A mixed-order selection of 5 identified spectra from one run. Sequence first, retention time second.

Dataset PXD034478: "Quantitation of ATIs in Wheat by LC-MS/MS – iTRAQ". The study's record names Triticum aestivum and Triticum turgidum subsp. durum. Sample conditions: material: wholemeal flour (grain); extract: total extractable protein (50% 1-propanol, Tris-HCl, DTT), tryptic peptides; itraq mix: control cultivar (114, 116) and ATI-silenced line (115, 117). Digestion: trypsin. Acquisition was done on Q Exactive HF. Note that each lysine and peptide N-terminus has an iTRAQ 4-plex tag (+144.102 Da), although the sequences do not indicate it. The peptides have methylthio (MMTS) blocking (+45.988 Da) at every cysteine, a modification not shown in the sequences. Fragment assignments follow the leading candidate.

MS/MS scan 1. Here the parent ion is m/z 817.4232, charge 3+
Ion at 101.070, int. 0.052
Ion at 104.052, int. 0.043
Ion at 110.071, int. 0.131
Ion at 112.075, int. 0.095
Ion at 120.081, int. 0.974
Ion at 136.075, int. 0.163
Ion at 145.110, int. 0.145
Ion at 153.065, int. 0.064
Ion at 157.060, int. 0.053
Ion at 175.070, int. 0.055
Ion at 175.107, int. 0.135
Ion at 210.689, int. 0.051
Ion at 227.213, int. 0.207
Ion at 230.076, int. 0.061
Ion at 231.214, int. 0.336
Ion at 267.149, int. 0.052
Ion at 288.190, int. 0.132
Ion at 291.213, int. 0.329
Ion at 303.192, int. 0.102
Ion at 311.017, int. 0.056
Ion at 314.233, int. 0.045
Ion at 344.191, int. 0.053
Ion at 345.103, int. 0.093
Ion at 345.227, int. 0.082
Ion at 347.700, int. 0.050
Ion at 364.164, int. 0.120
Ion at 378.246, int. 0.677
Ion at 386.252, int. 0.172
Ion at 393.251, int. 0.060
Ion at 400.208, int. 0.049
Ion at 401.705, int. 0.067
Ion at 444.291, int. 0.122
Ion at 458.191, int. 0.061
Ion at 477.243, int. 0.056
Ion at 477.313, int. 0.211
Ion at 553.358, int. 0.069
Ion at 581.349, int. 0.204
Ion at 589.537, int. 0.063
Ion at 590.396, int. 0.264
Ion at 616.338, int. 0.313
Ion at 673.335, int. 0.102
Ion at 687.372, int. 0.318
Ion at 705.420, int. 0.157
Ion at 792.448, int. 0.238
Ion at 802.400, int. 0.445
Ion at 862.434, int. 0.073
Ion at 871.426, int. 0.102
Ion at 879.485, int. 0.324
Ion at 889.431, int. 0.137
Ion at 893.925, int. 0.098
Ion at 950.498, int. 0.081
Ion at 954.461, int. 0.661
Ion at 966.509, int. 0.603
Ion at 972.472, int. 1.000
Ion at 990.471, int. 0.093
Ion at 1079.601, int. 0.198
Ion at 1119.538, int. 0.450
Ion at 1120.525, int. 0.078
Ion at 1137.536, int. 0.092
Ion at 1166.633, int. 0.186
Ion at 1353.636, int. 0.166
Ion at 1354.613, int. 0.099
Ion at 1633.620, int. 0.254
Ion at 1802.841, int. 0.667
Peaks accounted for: 972.472: b9-H2O, 120.081: immonium F, 378.246: y2, 966.509: y8, 1119.538: b10-H2O, 802.400: b7, 291.213: y1, 879.485: y7, 687.372: b6, 616.338: b5, 590.396: y4, 792.448: y6, 477.313: y3, 1079.601: y9, 1166.633: y10, 386.252: b3, 1353.636: b12-H2O, 705.420: y5, 145.110: intact tag, 889.431: b8, 871.426: b8-H2O, 990.471: b9, 1137.536: b10, 175.070: int. SS, 157.060: int. SS-H2O
Best candidate: AVATEADSTFFSISSSDLVSK, 99%
Retention time: 65.8 min

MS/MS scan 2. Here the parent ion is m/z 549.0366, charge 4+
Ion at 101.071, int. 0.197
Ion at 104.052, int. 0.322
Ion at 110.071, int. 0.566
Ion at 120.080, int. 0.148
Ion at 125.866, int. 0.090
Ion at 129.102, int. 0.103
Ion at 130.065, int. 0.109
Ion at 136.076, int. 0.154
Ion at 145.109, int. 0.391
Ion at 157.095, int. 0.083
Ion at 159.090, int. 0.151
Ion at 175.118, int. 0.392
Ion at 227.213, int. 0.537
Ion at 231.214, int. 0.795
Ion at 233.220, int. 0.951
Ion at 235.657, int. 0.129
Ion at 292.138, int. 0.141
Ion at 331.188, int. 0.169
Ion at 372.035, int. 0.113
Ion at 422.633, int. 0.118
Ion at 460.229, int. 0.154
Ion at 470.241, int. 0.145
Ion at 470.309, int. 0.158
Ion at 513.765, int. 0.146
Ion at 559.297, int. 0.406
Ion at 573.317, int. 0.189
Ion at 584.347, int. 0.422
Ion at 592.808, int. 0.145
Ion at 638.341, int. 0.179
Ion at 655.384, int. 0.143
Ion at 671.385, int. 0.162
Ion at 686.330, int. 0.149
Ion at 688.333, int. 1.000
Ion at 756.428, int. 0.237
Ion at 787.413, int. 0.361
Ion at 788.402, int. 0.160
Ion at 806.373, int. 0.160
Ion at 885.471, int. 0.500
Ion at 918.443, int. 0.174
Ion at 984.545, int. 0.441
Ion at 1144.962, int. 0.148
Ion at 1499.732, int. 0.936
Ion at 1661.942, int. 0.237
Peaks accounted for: 688.333: b4, 110.071: immonium H, 885.471: y9, 984.545: y10, 584.347: y6, 559.297: b3, 175.118: y1, 145.109: intact tag, 787.413: b5, 104.052: immonium M, 756.428: y8, 638.341: y13++, 918.443: b6, 331.188: b1, 470.309: y4, 159.090: immonium W, 655.384: y7, 292.138: int. PGH, 235.657: y4++
Best candidate: WIDEVMPGHVETAGGPVVR, 99%
Retention time: 53.5 min

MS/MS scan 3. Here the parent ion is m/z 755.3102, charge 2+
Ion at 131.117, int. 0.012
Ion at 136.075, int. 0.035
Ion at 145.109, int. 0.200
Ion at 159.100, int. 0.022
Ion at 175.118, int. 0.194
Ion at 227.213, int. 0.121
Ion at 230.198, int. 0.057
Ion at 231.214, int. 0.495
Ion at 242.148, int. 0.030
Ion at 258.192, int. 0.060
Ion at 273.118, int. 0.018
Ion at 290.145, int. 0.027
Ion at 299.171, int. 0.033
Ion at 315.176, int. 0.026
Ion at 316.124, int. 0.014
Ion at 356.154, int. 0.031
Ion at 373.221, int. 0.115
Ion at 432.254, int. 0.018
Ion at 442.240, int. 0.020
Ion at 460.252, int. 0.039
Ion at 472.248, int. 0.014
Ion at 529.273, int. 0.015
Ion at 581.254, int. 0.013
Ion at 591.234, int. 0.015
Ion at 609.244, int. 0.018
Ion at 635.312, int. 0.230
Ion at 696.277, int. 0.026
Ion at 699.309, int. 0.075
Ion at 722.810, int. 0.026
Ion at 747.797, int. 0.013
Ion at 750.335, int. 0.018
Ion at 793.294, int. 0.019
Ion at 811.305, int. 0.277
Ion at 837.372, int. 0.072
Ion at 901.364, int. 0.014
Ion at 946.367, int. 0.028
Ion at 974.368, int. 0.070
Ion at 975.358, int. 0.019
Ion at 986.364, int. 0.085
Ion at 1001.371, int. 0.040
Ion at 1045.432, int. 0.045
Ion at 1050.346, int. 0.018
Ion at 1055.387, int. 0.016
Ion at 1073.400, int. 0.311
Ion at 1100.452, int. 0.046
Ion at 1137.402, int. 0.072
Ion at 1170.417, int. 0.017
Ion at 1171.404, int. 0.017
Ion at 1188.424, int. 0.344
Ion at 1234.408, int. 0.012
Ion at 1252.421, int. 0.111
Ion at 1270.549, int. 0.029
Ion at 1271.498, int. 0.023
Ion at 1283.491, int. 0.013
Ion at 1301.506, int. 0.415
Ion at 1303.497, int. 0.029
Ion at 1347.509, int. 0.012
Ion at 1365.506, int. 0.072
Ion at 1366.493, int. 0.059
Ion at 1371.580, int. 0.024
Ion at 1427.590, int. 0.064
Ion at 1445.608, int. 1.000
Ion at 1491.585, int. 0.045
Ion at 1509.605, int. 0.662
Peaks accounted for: 1509.605: precursor, 1188.424: y10-CH4SO, 1073.400: y9-CH4SO, 811.305: b6, 635.312: y5-CH4SO, 145.109: intact tag, 175.118: y1, 373.221: b2, 1252.421: y10, 986.364: y8-CH4SO, 699.309: y5, 1137.402: y9, 837.372: y7-CH4SO, 974.368: b7, 258.192: b1, 230.198: a1, 460.252: b3, 136.075: immonium Y, 946.367: a7, 290.145: y2, 696.277: b5, 1271.498: b10-CH4SO, 442.240: b3-H2O, 793.294: b6-H2O, 750.335: y6-CH4SO, 432.254: a3, 273.118: y2-NH3, 609.244: b4, 591.234: b4-H2O, 901.364: y7, 472.248: y4-CH4SO, 581.254: a4, 1234.408: y10-H2O
Best candidate: LDSCSDYVM[Oxidation]DR, 99%
Retention time: 41.1 min

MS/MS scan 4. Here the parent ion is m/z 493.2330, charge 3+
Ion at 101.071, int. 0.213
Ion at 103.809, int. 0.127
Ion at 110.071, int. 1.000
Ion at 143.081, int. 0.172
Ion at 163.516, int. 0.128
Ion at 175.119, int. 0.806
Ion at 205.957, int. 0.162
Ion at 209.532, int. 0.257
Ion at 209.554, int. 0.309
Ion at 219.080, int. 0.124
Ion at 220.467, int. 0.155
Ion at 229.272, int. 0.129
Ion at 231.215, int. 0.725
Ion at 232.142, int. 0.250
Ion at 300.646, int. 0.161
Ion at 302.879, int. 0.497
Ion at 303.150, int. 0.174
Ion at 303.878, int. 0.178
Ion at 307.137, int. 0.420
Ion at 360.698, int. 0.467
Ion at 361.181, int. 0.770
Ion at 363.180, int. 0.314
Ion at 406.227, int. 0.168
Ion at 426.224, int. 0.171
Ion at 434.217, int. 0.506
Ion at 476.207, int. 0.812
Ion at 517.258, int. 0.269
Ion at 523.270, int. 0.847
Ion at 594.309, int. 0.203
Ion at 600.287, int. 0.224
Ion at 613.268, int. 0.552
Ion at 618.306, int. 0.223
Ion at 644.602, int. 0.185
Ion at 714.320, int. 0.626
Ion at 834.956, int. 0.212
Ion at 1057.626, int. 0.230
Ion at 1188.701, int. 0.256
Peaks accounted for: 110.071: immonium H, 476.207: y4, 175.119: y1, 361.181: y3, 714.320: y6, 613.268: y5, 434.217: b3, 307.137: y5++, 363.180: b2, 517.258: b4-H2O, 232.142: b1, 618.306: b5-H2O, 101.071: immonium Q, 406.227: a3
Best candidate: SMATTQTHDADR, 99%
Retention time: 13.0 min

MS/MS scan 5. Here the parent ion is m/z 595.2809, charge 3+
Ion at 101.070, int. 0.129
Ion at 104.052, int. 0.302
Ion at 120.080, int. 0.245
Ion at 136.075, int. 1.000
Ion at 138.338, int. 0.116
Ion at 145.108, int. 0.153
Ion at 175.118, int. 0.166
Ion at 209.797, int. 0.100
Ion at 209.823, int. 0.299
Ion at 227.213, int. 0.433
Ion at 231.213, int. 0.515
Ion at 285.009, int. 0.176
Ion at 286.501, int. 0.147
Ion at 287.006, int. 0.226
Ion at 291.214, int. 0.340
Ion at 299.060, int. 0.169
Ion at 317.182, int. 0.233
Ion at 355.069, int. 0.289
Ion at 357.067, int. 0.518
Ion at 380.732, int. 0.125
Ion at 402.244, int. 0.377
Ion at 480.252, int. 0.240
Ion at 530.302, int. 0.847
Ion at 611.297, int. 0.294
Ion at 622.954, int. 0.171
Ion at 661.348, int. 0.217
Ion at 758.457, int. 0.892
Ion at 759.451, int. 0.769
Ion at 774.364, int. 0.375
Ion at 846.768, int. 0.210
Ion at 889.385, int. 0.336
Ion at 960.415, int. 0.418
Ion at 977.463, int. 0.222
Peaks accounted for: 136.075: immonium Y, 530.302: b4, 960.415: y8, 402.244: b3, 774.364: y6, 889.385: y7, 104.052: immonium M, 611.297: y5, 120.080: immonium F, 480.252: y4, 661.348: b5, 175.118: y1, 145.108: intact tag, 101.070: immonium Q
Best candidate: SAVQMYADYMASFR, 99%
Retention time: 68.3 min